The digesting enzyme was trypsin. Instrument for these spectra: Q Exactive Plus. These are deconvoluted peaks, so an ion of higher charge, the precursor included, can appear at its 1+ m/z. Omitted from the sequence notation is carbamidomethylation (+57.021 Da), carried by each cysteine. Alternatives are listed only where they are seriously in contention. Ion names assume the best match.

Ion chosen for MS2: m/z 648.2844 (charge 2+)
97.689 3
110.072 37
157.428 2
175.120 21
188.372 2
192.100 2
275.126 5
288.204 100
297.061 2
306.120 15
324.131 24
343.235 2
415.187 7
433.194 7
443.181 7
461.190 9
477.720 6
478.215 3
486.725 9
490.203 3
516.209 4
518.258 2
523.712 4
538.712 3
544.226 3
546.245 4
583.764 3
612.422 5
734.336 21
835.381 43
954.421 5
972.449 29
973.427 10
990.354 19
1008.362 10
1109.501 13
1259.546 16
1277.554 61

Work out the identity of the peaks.
175.120 is y1 +R | 288.204 is y2 +L | 518.258 is y4 +DD | 734.336 is y6 +SE | 835.381 is y7 +T | 972.449 is y8 +H | 486.725 is y8++ | 1109.501 is y9 +H | 583.764 is y10++ +G | 324.131 is b3 +EGH | 461.190 is b4 +H | 1008.362 is b9 | 954.421 is y8-H2O | 477.720 is y8-H2O++ | 478.215 is y8-NH3++ | 546.245 is y9-H2O++ | 306.120 is b3-H2O | 443.181 is b4-H2O | 544.226 is b5-H2O | 990.354 is b9-H2O | 433.194 is a4 | 275.126 is internal-HH | 110.072 is immonium H

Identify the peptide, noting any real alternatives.
EGHHTSEDDLR
Est. probability: 99%
Other possibilities: none found

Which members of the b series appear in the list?
b3, b4 and b9.

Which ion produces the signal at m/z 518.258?
m/z 518.258 = y4; the last 4 residues (DDLR), charge 1+.

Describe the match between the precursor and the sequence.
Referenced to the computed m/z of 648.2842, the error is +0.3 ppm.

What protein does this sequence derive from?
2-dehydropantoate 2-reductase (panE, A0A7H8UNF6), residues 218 to 228.